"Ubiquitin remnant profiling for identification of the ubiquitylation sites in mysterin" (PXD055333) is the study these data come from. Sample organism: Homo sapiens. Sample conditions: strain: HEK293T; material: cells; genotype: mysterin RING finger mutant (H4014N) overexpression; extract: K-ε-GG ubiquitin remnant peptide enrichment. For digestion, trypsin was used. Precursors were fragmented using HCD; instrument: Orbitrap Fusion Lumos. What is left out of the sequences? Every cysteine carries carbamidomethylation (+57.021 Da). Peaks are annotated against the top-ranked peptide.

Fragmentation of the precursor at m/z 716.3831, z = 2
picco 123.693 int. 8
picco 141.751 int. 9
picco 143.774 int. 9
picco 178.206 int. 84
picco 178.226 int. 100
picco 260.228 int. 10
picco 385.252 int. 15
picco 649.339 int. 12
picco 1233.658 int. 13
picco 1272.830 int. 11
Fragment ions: y3 at 385.252 | y9 at 1233.658
Suggested sequence: TPSNELYK[GG]PLR
Reliability: tentative, 60%
Other candidates: nothing close
Observed mass: 1430.752 Da